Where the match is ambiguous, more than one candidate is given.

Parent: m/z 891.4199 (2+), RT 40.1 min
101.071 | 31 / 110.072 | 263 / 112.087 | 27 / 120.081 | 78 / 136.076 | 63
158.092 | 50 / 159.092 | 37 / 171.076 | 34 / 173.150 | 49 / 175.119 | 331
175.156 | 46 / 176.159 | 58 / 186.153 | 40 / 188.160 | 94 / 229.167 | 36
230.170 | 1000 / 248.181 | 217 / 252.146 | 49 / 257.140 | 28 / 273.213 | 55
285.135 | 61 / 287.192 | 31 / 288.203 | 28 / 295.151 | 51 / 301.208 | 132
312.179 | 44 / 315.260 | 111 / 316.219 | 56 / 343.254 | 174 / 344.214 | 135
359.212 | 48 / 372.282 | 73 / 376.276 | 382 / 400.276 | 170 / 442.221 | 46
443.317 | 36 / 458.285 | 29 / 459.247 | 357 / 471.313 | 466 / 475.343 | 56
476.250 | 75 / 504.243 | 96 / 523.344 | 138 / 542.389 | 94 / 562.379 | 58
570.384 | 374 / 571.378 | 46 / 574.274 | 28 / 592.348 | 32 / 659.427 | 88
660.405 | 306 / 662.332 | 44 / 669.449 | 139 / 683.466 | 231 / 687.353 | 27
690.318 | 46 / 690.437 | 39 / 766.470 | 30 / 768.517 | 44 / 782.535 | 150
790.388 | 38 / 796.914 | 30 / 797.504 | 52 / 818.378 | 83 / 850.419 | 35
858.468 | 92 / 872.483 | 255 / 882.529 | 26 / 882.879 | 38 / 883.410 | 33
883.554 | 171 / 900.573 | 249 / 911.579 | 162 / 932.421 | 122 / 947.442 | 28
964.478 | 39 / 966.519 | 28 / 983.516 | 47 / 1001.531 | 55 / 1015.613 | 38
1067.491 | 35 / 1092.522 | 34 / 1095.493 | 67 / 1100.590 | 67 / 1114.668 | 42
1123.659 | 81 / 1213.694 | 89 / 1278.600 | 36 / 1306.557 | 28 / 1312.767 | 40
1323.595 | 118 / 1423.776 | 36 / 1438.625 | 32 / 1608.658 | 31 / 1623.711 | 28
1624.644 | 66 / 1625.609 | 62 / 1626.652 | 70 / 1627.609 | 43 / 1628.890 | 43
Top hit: [+229.1629]-NC[+57.0215]WQNYLDFHR
Posterior probability: 99%
Other contenders: none in contention
Formula: C77[13C]4H113N22[15N]O21S
Calculated monoisotopic mass: 1780.8307 Da
Explained intensity: 36%
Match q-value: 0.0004
Organism: Homo sapiens
Observed mass: 1780.825 Da
Fragment assignments:
* 175.12 = y1
* 312.18 = y2
* 459.25 = y3
* 574.27 = y4
* 687.35 = y5
* 850.42 = y6
* 964.48 = y7
* 1092.52 = y8
* 1278.60 = y9
* 1438.63 = y10
* 344.21 = b1
* 504.24 = b2
* 690.32 = b3
* 818.38 = b4
* 932.42 = b5
* 1095.49 = b6
* 1323.60 = b8
* 158.09 = y1-NH3
* 295.15 = y2-NH3
* 442.22 = y3-NH3
* 947.44 = y7-NH3
* 1306.56 = b8-NH3
* 316.22 = a1
* 476.25 = a2
* 662.33 = a3
* 790.39 = a4
* 1067.49 = a6
* 101.07 = Imm-Q
* 110.07 = Imm-H
* 112.09 = Imm-R-NH3
* 120.08 = Imm-F
* 136.08 = Imm-Y
* 159.09 = Imm-W
* 230.17 = tag ion
Apparently also in the isolation window: [+229.1629]-IQVLVEPDHFK[+229.1629], 2+, precursor 892.03. Ions: y1 376.28, b2 471.31, y2 523.34, b3 570.38, y3 660.41, b4 683.47, b5 782.54, y5 872.48, b6 911.58, y6 1001.53, y7 1100.59, b8 1123.66

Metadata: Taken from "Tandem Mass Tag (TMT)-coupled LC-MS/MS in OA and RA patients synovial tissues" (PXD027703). The sample comes from Homo sapiens. Conditions of this sample: run type: fraction series; material: synovial tissue; mixed groups: rheumatoid arthritis pools and osteoarthritis pools; extract: high pH reversed-phase peptide fraction. Digestion: trypsin. Data were collected with HCD fragmentation on Q Exactive.